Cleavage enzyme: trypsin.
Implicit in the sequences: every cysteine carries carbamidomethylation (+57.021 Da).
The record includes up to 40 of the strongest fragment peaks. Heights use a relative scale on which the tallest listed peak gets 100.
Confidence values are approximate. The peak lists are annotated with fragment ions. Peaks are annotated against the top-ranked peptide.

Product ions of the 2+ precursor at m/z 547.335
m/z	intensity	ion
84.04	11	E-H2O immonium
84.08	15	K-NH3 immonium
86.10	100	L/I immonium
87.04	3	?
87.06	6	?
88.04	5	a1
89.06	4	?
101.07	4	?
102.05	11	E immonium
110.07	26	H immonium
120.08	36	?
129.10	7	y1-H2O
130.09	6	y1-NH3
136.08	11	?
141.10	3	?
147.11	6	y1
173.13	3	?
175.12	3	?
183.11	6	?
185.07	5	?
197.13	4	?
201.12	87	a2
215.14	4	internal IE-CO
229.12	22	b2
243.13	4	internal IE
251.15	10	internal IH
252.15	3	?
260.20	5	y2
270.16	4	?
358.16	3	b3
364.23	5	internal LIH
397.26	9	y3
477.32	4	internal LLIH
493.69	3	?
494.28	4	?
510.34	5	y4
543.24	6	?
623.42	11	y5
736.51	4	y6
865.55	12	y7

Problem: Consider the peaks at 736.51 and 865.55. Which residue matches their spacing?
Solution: Subtraction gives 129.04, which matches the residue mass of glutamate (E) (129.04).

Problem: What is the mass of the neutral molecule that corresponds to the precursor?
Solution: Neutral mass: 1092.655 Da; formula: (m/z − 1.00728) × 2.

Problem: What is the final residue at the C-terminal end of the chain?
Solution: Lysine (K).

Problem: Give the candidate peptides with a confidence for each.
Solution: DIELLIHLK
ID confidence: secure, 99%
Other possibilities: n/a